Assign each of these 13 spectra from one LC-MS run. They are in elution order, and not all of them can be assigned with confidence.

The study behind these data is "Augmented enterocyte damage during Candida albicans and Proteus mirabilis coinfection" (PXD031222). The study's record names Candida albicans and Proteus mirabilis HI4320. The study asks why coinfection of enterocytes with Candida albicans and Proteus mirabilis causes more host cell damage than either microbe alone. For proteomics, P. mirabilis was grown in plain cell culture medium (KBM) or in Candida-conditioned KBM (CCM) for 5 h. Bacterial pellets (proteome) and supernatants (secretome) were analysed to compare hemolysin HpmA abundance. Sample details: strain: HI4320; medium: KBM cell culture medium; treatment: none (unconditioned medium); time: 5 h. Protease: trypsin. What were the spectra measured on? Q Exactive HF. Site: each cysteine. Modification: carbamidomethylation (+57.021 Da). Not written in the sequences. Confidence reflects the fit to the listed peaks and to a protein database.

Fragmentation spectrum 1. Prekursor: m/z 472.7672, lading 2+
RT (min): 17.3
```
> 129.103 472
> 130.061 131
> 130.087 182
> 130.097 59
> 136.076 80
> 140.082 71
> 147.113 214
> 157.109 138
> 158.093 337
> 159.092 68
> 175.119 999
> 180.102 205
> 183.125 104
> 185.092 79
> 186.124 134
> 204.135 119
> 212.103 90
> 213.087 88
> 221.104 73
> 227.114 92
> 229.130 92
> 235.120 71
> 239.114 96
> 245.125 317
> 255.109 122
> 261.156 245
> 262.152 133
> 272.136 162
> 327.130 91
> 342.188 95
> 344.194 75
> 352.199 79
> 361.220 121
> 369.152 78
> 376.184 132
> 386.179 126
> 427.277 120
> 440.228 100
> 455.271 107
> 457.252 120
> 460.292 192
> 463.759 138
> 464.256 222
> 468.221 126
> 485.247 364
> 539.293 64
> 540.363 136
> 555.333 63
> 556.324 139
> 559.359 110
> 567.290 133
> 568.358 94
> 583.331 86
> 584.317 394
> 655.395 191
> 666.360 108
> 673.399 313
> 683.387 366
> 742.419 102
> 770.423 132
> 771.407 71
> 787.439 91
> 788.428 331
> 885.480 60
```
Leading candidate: RPHRHGGK
Assignment confidence: 75%
Precursor neutral mass: 943.520 Da
What each peak is:
y1-H2O 129.103
y7 788.428
y3 261.156
parent-NH3^2 464.256
y1 147.113
y1-NH3 130.087
parent-H2O^2 463.759
y2-H2O 186.124
y2 204.135
b5-H2O 666.360
y7-NH3 771.407
Probable co-eluting peptide: RNNVVVSR (2+), giving y1 175.119, y2 262.152, y3 361.220, y5 559.359, b5 583.331, y6 673.399, y7 787.439

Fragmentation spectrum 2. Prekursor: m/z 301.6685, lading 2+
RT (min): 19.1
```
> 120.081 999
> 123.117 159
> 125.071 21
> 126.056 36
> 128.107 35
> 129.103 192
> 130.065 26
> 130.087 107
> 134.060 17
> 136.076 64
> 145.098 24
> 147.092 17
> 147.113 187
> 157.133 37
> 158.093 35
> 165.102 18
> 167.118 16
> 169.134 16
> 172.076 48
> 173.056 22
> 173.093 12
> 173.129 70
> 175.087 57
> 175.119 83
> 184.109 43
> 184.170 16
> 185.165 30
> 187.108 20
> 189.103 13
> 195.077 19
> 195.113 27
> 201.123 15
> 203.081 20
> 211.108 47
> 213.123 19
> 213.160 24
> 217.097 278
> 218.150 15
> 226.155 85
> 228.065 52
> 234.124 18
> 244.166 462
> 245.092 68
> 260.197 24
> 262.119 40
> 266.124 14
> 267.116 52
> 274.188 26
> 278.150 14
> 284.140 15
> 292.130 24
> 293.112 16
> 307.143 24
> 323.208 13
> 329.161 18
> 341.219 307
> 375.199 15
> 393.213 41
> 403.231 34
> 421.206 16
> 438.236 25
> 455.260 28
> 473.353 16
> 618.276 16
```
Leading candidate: no peptide assigned
Precursor neutral mass: 601.322 Da

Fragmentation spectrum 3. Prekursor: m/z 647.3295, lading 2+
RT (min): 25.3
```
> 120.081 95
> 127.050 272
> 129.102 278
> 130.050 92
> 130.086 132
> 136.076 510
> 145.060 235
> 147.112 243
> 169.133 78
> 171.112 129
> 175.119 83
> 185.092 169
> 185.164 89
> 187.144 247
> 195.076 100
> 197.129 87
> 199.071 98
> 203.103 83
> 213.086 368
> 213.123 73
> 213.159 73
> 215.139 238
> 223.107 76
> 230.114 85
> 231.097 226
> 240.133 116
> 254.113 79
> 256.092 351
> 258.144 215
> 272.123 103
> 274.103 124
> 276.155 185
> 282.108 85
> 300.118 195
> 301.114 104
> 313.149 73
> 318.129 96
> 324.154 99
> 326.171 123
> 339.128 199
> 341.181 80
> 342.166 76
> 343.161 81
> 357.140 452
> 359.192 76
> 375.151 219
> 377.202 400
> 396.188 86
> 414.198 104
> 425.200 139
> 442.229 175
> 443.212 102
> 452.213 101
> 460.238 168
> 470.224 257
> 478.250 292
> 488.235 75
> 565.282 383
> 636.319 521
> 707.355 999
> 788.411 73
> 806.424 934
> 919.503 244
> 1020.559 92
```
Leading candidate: unidentified
Precursor neutral mass: 1292.644 Da

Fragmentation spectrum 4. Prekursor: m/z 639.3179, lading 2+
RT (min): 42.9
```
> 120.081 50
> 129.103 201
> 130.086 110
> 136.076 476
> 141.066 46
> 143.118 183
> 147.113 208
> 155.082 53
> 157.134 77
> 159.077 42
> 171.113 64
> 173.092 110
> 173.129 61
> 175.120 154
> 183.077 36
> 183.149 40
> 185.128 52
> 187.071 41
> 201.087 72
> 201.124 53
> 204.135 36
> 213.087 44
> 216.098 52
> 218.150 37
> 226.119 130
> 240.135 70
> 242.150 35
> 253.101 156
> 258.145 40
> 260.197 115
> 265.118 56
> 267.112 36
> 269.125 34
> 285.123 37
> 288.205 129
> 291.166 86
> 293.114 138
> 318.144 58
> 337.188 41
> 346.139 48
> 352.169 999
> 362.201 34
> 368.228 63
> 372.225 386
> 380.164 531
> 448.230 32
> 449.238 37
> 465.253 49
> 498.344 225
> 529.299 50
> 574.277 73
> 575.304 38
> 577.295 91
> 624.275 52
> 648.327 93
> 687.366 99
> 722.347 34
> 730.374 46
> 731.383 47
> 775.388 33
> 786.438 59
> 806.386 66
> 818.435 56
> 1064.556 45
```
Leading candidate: unidentified
Precursor neutral mass: 1276.621 Da
Part of the spectrum fits: ADTAHQCTIVGIAGASASGK (3+), giving y1 147.113, b2 187.071, y2 204.135, y3 291.166, y4 362.201, y5 449.238, y7 577.295, b6 624.275, y8 648.327, y10 818.435

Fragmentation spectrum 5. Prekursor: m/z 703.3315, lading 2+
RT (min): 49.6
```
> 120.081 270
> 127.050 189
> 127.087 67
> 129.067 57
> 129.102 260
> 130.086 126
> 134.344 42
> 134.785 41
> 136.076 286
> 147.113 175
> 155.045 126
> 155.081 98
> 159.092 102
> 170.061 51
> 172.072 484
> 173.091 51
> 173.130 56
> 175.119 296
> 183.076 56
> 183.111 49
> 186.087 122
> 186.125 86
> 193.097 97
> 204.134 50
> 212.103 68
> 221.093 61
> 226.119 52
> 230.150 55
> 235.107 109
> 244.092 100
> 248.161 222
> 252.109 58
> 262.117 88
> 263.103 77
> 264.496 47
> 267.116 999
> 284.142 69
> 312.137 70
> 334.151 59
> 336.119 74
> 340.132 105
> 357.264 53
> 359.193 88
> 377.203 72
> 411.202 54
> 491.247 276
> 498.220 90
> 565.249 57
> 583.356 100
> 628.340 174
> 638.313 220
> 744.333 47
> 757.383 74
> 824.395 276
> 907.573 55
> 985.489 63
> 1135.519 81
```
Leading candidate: QSESQQLNNETK
Assignment confidence: 90%
Taxon: Candida albicans
Precursor neutral mass: 1404.648 Da
What each peak is:
y4 491.247
y1-H2O 129.102
y2 248.161
y1 147.113
y1-NH3 130.086
y3-H2O 359.193
y3 377.203
y2-H2O 230.150

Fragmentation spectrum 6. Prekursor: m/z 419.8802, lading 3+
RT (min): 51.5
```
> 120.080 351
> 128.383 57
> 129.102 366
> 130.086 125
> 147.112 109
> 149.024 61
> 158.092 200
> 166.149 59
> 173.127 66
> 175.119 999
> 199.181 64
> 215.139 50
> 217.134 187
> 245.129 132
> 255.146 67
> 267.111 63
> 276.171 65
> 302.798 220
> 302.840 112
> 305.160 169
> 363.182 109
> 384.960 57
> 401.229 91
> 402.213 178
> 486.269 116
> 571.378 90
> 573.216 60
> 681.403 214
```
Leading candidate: no confident match
Precursor neutral mass: 1256.619 Da

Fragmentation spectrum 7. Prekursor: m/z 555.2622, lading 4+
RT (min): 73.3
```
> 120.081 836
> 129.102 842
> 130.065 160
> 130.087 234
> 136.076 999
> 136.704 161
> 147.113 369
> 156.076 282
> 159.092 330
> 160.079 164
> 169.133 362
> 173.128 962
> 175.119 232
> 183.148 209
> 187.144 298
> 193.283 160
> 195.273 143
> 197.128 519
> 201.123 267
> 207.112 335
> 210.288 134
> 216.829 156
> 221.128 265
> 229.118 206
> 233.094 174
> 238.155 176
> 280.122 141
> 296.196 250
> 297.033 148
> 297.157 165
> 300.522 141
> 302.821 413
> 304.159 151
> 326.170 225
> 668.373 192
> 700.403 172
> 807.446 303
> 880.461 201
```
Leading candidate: none found
Precursor neutral mass: 2217.020 Da

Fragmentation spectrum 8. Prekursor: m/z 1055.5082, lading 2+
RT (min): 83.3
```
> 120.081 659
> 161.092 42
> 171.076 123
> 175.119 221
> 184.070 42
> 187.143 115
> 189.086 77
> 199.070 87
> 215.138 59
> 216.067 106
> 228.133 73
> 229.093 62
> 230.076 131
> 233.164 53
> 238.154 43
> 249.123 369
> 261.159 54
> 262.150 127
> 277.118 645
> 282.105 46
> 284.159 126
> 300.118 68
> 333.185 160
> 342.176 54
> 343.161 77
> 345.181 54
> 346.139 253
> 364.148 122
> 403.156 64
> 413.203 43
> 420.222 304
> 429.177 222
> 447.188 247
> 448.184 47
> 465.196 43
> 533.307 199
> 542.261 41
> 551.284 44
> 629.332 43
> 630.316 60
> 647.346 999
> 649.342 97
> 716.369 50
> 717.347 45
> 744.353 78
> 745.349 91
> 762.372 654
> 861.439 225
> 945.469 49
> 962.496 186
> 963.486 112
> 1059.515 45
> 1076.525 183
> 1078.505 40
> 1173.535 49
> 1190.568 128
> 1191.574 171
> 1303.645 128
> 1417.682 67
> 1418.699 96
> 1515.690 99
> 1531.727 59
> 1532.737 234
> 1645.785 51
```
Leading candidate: unidentified
Precursor neutral mass: 2109.002 Da

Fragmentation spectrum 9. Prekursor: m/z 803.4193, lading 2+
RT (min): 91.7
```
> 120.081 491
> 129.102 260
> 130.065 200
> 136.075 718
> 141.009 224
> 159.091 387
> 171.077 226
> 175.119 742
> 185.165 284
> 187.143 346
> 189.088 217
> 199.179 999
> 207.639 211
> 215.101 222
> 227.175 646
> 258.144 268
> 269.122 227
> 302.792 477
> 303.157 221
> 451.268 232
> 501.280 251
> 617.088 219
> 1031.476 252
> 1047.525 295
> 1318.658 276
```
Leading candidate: unidentified
Precursor neutral mass: 1604.824 Da

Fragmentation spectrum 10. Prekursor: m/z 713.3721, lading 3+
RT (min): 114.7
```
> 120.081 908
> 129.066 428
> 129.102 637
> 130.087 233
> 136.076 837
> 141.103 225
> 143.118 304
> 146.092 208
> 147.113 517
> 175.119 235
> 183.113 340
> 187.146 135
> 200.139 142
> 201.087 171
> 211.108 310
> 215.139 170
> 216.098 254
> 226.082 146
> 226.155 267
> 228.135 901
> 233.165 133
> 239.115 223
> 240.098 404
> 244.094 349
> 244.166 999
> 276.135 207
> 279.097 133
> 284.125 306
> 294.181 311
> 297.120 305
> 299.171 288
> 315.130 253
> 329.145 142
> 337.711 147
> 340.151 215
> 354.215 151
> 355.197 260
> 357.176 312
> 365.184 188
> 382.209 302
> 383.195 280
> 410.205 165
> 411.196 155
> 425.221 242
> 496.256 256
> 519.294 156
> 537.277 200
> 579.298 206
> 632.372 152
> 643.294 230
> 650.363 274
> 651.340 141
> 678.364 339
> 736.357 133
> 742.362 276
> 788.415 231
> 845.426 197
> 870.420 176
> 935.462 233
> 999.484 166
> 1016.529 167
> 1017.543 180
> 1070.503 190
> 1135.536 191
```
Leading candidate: QQGIQLHGPYPADTLFQPK
Assignment confidence: 90%
Taxon: Proteus mirabilis
Precursor neutral mass: 2137.094 Da
What each peak is:
y2 244.166
immonium F 120.081
immonium Y 136.076
y1-H2O 129.102
y1 147.113
b2-NH3 240.098
internal PAD 284.125
b3-NH3 297.120
internal QGI 299.171
b6-H2O 650.363
y2-H2O 226.155
y3-NH3 355.197
y1-NH3 130.087
b7-NH3 788.415
b2-H2O 239.115
b5-H2O 537.277
b8-NH3 845.426
y9 1016.529
b4-NH3 410.205
y4 519.294
y5 632.372
y3-H2O 354.215
b6-NH3 651.340
Probable co-eluting peptide: LNEAEQVM(+15.99)AMFK (2+), giving b2 228.135, y2 294.181, b3 357.176, y3 425.221, y4 496.256, y5 643.294, y6 742.362, y7 870.420, y9 1070.503

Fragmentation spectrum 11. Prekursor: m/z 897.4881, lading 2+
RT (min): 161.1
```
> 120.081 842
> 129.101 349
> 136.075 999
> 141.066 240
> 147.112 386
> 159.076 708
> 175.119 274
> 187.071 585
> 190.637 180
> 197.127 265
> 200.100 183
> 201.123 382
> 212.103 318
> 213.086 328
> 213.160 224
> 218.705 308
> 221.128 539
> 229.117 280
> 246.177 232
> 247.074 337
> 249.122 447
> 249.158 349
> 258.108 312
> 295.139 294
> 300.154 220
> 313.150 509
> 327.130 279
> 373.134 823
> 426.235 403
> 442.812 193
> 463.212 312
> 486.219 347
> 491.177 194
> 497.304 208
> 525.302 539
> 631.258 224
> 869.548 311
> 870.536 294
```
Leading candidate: unidentified
Precursor neutral mass: 1792.962 Da

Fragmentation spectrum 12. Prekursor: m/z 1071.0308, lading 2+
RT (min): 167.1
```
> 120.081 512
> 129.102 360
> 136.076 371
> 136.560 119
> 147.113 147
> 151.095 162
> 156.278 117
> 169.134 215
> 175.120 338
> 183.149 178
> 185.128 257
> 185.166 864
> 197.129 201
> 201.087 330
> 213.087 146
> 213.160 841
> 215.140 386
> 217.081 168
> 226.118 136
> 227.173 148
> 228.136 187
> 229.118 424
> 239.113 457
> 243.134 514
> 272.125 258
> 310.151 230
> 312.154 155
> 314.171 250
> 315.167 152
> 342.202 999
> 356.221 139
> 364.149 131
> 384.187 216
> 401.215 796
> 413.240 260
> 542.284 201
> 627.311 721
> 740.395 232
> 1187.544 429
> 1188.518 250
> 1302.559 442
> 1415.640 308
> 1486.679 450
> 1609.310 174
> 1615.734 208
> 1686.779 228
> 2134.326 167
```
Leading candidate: no confident match
Precursor neutral mass: 2140.047 Da

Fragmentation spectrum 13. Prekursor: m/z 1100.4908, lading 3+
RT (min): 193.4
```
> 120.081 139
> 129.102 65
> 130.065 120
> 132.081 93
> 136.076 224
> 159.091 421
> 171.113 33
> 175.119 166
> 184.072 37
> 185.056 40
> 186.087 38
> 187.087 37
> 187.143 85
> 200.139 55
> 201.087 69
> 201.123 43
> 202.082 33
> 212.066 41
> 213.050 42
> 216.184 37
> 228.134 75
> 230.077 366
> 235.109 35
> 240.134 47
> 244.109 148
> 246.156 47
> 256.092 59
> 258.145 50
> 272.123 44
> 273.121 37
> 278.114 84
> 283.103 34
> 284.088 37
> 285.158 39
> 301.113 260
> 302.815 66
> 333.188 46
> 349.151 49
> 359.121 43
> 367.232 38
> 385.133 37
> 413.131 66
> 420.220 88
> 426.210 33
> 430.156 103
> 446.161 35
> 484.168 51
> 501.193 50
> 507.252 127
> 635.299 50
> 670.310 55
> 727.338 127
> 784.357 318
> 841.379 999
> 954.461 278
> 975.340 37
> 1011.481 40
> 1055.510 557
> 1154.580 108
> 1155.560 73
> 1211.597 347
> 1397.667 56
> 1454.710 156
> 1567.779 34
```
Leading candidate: unidentified
Precursor neutral mass: 3298.451 Da